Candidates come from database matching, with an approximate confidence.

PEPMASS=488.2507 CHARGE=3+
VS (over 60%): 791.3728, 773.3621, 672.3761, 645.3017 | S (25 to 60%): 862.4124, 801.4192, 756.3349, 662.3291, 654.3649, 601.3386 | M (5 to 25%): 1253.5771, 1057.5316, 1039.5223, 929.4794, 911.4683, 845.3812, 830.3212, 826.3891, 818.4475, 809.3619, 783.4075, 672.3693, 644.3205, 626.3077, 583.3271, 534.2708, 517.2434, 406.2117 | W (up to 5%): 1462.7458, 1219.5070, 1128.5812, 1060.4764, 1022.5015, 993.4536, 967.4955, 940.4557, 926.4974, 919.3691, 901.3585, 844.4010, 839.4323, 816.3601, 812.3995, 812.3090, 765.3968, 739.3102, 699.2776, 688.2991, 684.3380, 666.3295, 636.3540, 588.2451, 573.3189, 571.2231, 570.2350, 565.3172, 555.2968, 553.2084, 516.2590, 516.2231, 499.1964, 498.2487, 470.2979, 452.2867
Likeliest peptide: KLVEMAEQQMAGK
Confidence in the match: 99%
PTMs: none
Molecular formula: C61H107N17O20S2
Theoretical neutral mass: 1461.7320 Da
Precursor mass error: -1.2 ppm
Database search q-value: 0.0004
Protein match: Small, acid-soluble spore protein alpha (sspA, Q183C2)
Precursor neutral mass: 1461.730 Da
Order taken from the database: K1-E4, M10-K13
Identified fragments:
645.3017 y6-NH3
791.3728 y7
672.3761 b6
773.3621 y7-H2O
601.3386 b5
801.4192 b7
662.3291 y6
862.4124 y8
654.3649 b6-H2O
783.4075 b7-H2O
583.3271 b5-H2O
1057.5316 b9
517.2434 y5-NH3
534.2708 y5
929.4794 b8
845.3812 y8-NH3
1039.5223 b9-H2O
911.4683 b8-H2O
406.2117 y4
470.2979 b4
452.2867 b4-H2O
993.4536 y9
844.4010 y8-H2O
1462.7458 p

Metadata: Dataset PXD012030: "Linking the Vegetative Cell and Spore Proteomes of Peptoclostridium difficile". The sample was sourced from Clostridioides difficile 630. Recorded for this sample: strain: 630; method: 15N metabolic labelling; ZIC-HILIC fractionation; nanoLC FT-ICR MS/MS. Protease: trypsin.